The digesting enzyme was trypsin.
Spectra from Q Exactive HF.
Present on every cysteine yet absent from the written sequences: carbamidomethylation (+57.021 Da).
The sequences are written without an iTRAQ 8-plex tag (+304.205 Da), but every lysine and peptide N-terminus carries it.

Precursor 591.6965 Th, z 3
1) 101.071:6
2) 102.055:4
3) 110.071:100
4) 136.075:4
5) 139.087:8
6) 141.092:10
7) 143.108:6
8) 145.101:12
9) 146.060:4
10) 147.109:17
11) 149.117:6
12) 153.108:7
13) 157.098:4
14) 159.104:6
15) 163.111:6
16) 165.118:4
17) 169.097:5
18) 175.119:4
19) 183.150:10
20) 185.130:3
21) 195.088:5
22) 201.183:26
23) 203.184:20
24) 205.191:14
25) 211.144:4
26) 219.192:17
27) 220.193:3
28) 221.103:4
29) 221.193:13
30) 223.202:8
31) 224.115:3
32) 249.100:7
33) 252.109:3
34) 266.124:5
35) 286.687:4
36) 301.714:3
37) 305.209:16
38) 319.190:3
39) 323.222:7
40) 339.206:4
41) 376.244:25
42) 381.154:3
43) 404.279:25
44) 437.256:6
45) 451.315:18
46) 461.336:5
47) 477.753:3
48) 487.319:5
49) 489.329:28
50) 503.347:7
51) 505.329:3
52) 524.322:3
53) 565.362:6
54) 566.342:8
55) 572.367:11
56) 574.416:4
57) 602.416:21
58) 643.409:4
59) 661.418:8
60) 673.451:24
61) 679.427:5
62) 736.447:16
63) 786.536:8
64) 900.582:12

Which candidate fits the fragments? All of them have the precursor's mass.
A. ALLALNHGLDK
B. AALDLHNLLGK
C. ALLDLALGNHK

Candidate A: ALLALNHGLDK. b and y ion matches: 11 for A, 2 for B and 4 for C.

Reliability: high, 99%
Assigned peaks: 110.07 [H immonium], 195.09 [HG internal], 252.11 [NH internal], 305.21 [intact tag], 376.24 [b1], 437.26 [y5^2], 451.32 [y1], 461.34 [a2], 489.33 [b2], 566.34 [y2], 574.42 [a3], 602.42 [b3], 661.42 [y3-18], 673.45 [b4], 679.43 [y3], 736.45 [y4], 786.54 [b5], 900.58 [b6]